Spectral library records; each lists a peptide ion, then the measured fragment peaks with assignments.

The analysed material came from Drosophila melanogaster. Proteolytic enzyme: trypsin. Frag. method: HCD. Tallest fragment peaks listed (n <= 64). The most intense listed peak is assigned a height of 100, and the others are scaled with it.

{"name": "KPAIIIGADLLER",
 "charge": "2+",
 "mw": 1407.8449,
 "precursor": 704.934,
 "MZ": [101.07,101.11,110.07,120.08,127.09,129.10,130.07,133.04,136.08,141.10,147.11,150.06,159.09,169.10,171.11,175.09,175.12,183.15,187.14,199.18,203.09,209.13,211.14,215.14,226.16,227.10,251.11,262.16,279.18,282.18,297.19,303.40,307.14,326.17,339.24,341.15,367.27,382.28,395.27,410.28,420.14,495.37,523.36,530.33,636.45,675.09,686.30,695.93,696.43,698.45,716.39,733.31,762.44,773.42,819.48,876.50,886.50,989.58,999.59,1112.67,1163.52,1183.71,1194.60,1280.76],
 "rel": [7,8,14,31,13,56,6,9,30,8,14,7,6,50,7,8,34,14,21,7,8,9,10,9,31,8,11,11,31,59,18,28,6,9,8,7,12,8,30,37,7,7,23,43,17,6,6,14,19,8,9,10,8,84,6,26,100,11,98,46,6,55,8,50],
 "ion": ["","a1","","","","","","","","internal PA-CO","","","","internal PA","internal IG","","y1","","","","","b2-NH3","","","b2","","","","b3-H2O","internal PAI","b3","","","","","","","a4","internal PAII","b4","","a5","b5","y4","b6","","","p-H2O^2","p-H2O^2 isotope","","y6","","","y7","","","y8","","y9","y10","","y11","","y12"]}
ID confidence: 0.99